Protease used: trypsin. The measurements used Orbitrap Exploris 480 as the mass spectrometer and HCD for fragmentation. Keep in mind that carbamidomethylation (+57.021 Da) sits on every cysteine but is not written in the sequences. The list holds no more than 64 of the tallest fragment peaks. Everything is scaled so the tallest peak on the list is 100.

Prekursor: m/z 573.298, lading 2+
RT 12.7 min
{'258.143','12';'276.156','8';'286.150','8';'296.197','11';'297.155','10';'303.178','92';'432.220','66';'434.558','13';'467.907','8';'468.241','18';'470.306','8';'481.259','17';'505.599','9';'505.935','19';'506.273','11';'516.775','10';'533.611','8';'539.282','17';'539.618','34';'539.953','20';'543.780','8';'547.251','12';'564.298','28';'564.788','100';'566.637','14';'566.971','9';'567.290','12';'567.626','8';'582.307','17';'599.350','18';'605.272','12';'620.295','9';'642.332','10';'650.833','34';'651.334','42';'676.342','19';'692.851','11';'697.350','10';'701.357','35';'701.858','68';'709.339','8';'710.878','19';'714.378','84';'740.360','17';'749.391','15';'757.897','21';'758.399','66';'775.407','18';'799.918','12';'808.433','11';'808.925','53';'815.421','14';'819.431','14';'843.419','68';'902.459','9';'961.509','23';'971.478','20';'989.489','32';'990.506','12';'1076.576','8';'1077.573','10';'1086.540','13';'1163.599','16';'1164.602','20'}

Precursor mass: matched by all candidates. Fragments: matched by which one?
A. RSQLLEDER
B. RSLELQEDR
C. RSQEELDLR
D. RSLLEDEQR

D, RSLLEDEQR.

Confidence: 99%
Peaks accounted for: 286.150 is y2-17, 303.178 is y2, 432.220 is y3, 470.306 is b4, 547.251 is y4, 564.298 is p-18(2+), 564.788 is p-17(2+), 599.350 is b5, 697.350 is b6-17, 714.378 is b6, 815.421 is a7, 843.419 is b7, 902.459 is y7, 971.478 is b8, 989.489 is y8